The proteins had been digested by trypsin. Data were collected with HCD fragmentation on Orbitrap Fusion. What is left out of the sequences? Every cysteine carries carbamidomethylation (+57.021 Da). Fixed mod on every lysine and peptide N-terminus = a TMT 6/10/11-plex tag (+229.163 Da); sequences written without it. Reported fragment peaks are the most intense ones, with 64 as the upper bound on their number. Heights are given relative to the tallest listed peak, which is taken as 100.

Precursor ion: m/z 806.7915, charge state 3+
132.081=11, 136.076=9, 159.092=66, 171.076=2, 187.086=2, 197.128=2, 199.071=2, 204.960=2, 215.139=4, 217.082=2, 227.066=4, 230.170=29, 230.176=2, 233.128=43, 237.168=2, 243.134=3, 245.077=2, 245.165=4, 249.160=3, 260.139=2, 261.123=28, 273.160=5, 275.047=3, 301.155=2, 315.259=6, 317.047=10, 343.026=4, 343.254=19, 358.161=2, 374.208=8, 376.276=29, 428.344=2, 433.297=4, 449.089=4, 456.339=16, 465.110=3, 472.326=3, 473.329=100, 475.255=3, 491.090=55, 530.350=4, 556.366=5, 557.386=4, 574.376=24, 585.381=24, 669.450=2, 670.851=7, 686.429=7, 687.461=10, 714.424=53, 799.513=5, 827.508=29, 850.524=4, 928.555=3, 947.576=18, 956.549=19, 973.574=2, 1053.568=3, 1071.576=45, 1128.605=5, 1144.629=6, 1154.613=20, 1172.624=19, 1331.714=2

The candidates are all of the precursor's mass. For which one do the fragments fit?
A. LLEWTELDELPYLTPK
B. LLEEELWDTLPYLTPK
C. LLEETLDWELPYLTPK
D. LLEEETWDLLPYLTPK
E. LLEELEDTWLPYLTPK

Candidate E.

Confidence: almost certain, 99%
Labelled peaks:
473.329: y2
159.092: imm W
714.424: b4
1071.576: b7
233.128: internal-PY-28
376.276: y1
827.508: b5
230.170: intact tag
261.123: internal-PY
585.381: b3
574.376: y3
1154.613: b8-18
343.254: b1
1172.624: b8
956.549: b6
947.576: y6
456.339: b2
687.461: y4
136.076: imm Y
374.208: internal-LPY
686.429: a4
315.259: a1
1144.629: a8
799.513: a5
556.366: y3-18
215.139: internal-LT
227.066: internal-ED-18
557.386: a3
850.524: y5
928.555: a6
243.134: internal-LE
475.255: internal-PYLT
1053.568: b7-18
669.450: y4-18
358.161: internal-LED
245.077: internal-ED
199.071: internal-DT-18
197.128: internal-LT-18
217.082: internal-DT
428.344: a2
237.168: y2^2